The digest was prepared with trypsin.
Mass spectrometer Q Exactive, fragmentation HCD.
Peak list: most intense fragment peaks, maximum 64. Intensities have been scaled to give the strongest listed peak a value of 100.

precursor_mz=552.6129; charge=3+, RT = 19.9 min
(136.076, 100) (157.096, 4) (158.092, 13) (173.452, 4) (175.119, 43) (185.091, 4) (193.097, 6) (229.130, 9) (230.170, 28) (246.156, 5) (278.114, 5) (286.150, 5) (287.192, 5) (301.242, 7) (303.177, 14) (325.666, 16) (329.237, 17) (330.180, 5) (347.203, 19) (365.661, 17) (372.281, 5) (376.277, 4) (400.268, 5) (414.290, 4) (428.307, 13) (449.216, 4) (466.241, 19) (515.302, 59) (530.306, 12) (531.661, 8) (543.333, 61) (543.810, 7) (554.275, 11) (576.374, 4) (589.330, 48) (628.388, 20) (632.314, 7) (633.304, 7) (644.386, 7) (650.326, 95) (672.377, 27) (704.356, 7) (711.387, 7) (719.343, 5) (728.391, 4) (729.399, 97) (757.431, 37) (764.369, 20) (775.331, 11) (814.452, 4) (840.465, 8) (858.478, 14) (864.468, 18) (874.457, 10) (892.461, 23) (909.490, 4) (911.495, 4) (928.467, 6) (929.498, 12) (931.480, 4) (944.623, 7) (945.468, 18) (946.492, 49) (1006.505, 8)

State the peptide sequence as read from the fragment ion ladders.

The precursor sits at m/z 552.6129 with charge 3+, so the neutral mass is 1654.817 Da.

y series from the C-terminal end, starting value H2O + H+ (19.018):
y1 175.119: +156.101 = R
y2 246.156: +71.037 = A
y3 303.177: +57.021 = G
y4 466.241: +163.064 = Y
y6 650.326: +184.085 = maybe P + S; order not shown
y7 764.369: +114.043 = N
Taking the last y ion from MH+ leaves 891.46 = a gap, left open

Take a proton (1.007) as the start and read the b series from the N-terminus:
b1 329.237: +328.230 = V with the terminal +229.16
b2 428.307: +99.070 = V
b3 543.333: +115.026 = D
b4 672.377: +129.044 = E
b5 729.399: +57.022 = G
b6 892.461: +163.062 = Y
b7 1006.505: +114.044 = N

So far the sequence reads [TMT6plex]-VVDEGYN[184.085 Da]YGAR, with masses in place of the unread parts.

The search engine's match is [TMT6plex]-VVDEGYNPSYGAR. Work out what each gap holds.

184.085 = PS (calculated 184.085)
The whole peptide comes to 1654.815 Da, against 1654.817 measured.

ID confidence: 99%
Assignments:
136.076: Imm-Y
157.096: int PS-CO
158.092: y1-NH3
175.119: y1
185.091: int PS
229.130: y2-NH3
230.170: tag ion
246.156: y2
278.114: int YN
286.150: y3-NH3
301.242: a1
303.177: y3
325.666: y6 2+
329.237: b1
428.307: b2
449.216: y4-NH3
466.241: y4
543.333: b3
632.314: y6-H2O
633.304: y6-NH3
644.386: a4
650.326: y6
672.377: b4
711.387: b5-H2O
729.399: b5
764.369: y7
864.468: a6
874.457: b6-H2O
892.461: b6
1006.505: b7